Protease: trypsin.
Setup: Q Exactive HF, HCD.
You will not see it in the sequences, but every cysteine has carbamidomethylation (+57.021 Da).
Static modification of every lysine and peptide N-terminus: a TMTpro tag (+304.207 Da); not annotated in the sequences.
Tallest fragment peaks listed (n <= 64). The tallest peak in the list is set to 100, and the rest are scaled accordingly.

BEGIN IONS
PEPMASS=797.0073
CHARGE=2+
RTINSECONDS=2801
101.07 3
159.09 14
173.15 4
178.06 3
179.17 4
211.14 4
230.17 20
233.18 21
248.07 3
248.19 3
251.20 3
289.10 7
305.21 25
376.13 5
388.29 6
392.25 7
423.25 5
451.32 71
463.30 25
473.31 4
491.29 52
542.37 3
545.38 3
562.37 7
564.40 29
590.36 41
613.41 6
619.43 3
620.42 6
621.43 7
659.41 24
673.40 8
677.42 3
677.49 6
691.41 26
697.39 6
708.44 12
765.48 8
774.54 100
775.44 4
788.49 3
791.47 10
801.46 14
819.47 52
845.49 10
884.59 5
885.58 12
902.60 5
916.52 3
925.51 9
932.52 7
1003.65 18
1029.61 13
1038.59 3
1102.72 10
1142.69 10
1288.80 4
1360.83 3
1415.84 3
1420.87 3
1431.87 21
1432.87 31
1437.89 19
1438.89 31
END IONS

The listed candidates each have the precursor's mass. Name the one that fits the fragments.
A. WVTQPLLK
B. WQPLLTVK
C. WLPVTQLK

A, namely WVTQPLLK. b and y ions matched: 14 for A, 4 for B and 6 for C.

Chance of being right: 99%
Annotated peaks:
| m/z | ion |
|---|---|
| 101.07 | immonium Q |
| 159.09 | immonium W |
| 211.14 | int PL |
| 305.21 | tag ion |
| 451.32 | y1 |
| 463.30 | a1 |
| 491.29 | b1 |
| 562.37 | a2 |
| 564.40 | y2 |
| 590.36 | b2 |
| 673.40 | b3-H2O |
| 677.49 | y3 |
| 691.41 | b3 |
| 774.54 | y4 |
| 788.49 | precursor-NH3^2 |
| 791.47 | a4 |
| 801.46 | b4-H2O |
| 819.47 | b4 |
| 885.58 | y5-NH3 |
| 902.60 | y5 |
| 916.52 | b5 |
| 1003.65 | y6 |
| 1029.61 | b6 |
| 1102.72 | y7 |
| 1142.69 | b7 |